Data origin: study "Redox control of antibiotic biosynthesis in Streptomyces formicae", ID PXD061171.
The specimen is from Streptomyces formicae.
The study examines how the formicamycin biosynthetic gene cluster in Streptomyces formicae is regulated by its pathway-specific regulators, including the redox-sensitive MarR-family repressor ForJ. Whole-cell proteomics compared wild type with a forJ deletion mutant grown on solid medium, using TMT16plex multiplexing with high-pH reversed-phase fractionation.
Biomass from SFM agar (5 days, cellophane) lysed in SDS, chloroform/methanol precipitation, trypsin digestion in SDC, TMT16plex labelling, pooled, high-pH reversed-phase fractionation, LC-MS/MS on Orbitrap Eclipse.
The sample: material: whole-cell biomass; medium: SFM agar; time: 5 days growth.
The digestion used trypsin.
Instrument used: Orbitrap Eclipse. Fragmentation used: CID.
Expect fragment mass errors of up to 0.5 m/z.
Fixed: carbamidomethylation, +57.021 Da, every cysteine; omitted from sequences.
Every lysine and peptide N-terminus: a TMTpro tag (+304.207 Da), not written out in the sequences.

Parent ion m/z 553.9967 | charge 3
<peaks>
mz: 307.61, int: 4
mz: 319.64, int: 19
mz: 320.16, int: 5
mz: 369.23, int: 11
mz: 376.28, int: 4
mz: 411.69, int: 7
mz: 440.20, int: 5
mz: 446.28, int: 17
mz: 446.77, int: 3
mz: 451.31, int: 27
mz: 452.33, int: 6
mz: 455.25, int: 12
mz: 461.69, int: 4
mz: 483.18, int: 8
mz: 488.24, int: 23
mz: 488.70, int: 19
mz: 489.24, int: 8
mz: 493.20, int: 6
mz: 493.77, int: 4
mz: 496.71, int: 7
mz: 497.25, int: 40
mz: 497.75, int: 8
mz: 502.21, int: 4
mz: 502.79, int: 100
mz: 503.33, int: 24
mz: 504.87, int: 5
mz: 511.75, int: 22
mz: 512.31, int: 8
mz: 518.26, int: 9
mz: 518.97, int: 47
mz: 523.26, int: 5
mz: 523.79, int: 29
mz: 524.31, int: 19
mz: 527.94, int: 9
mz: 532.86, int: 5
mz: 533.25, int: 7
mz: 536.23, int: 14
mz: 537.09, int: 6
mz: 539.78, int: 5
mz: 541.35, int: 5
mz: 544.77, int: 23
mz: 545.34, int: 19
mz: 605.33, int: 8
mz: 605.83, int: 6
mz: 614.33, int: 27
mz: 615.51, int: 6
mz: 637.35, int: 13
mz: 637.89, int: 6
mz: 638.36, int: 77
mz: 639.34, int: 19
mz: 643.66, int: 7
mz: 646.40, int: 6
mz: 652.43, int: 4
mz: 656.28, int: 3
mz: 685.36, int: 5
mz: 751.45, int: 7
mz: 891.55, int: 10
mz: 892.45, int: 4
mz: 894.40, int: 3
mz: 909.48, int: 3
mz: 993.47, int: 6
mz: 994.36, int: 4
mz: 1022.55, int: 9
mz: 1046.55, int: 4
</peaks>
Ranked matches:
1. YALVASLPTAPPR - firm
Formula: C71[13C]7H127N17[15N]2O20 | Theoretical neutral mass: 1658.9680 Da | Source protein: Uncharacterized protein (KY5_1606c, A0A291Q5A4) | Position in protein: 195-207 | Species: Streptomyces formicae | Order not fixed by the main ion series: Y1-L3, V4-L7, T9-A10, P11-R13
Ion assignments: b7-H2O²⁺ 502.79, y6 638.36, b7²⁺ 511.75, y6+i 639.34, y5-NH3 524.31, y6²⁺ 319.64, b6-H2O²⁺ or y9-H2O²⁺ 446.28, b10-H2O²⁺ 637.35, y9²⁺ or b6²⁺ 455.25, y3 369.23, b6-H2O or y9-H2O 891.55, b7 1022.55, b10²⁺ 646.40, y10²⁺ 504.87, y5-H2O 523.26, y5 541.35, b3 652.43